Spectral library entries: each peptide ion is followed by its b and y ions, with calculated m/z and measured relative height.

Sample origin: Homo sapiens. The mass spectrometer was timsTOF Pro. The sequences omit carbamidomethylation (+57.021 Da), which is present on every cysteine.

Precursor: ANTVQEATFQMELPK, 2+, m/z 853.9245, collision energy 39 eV
(287.135, 100%) (b3)
(514.262, 98%) (b5)
(745.391, 83%) (y6)
(617.333, 69%) (y5)
(386.203, 68%) (b4)
(993.507, 62%) (y8)
(357.250, 62%) (y3)
(892.460, 58%) (y7)
(815.389, 53%) (b8)
(1193.587, 49%) (y10)
(643.305, 48%) (b6)
(1064.545, 47%) (y9)
(1321.646, 27%) (y11)
(1090.516, 27%) (b10)

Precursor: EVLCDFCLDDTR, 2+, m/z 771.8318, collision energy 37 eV
(276.167, 100%) (y2)
(779.335, 79%) (y6)
(1201.461, 70%) (y9)
(342.202, 68%) (b3)
(1314.545, 48%) (y10)
(926.404, 18%) (y7)

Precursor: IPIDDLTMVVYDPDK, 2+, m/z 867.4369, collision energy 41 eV
(474.219, 100%) (y4)
(835.420, 97%) (y7)
(998.523, 87%) (b9)
(359.193, 66%) (y3)
(554.282, 64%) (b5)
(1410.646, 64%) (y12)
(1295.619, 43%) (y11)

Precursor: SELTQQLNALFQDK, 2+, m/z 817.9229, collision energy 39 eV
(835.431, 100%) (y7)
(537.267, 80%) (y4)
(948.515, 78%) (y8)
(721.388, 59%) (y6)
(1076.573, 47%) (y9)
(650.351, 46%) (y5)
(330.166, 40%) (b3)
(985.495, 28%) (b9)
(1204.632, 26%) (y10)
(262.140, 23%) (y2)
(390.198, 22%) (y3)
(431.214, 21%) (b4)
(217.082, 18%) (b2)
(1305.680, 16%) (y11)
(800.415, 16%) (b7)
(1098.579, 12%) (b10)
(559.272, 12%) (b5)
(914.458, 11%) (b8)
(1418.764, 10%) (y12)
(687.331, 9%) (b6)
(1488.733, 9%) (b13)
(1245.647, 7%) (b11)

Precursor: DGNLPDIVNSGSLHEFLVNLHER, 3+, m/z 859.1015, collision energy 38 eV
(287.099, 100%) (b3)
(1088.561, 98%) (y19++)
(925.979, 71%) (y16++)
(554.305, 64%) (y4)
(747.397, 56%) (y12++)
(668.347, 54%) (y5)
(824.415, 54%) (b8)
(400.183, 47%) (b4)
(497.235, 35%) (b5)
(1040.035, 31%) (y18++)
(1293.670, 23%) (y10)

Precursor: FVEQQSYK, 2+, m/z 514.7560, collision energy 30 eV
(310.176, 100%) (y2)
(881.436, 98%) (y7)
(782.368, 52%) (y6)
(653.325, 37%) (y5)
(397.208, 9%) (y3)